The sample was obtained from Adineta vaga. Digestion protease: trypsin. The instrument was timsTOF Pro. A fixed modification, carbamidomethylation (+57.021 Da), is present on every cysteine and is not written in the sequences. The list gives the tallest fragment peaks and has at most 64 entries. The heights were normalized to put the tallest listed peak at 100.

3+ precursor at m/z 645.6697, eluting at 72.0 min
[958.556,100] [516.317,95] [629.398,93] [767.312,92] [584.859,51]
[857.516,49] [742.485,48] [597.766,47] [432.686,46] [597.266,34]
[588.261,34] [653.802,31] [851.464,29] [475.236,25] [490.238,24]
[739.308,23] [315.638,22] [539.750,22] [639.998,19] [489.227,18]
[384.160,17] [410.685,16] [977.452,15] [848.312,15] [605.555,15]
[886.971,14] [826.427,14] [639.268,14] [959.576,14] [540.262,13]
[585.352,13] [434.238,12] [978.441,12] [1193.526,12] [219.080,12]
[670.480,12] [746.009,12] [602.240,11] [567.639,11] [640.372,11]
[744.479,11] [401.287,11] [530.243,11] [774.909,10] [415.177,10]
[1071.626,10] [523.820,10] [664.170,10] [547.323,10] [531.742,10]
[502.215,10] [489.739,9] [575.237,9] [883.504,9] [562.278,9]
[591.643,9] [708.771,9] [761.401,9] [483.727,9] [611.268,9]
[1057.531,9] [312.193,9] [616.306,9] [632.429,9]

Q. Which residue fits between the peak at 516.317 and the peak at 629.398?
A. They sit 113.081 apart, and that matches leucine or isoleucine (L/I) (residue mass 113.084).

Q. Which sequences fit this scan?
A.
* YAHEHEPITN[Deamidated]LIDIIR (confidence 0.99)

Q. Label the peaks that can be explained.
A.
ion	m/z
y8	958.556
y4	516.317
y5	629.398
b6	767.312
y10^2	584.859
y7	857.516
y6	742.485
b10^2 13C	597.766
b7^2	432.686
b10^2	597.266
b10-H2O^2	588.261
b11^2	653.802
b9^2	539.750
precursor-NH3^3	639.998
b8^2	489.227
b6^2	384.160
b8	977.452
b10	1193.526
y14^3	567.639
y11-H2O^2	640.372
y3	401.287
int. PIT	312.193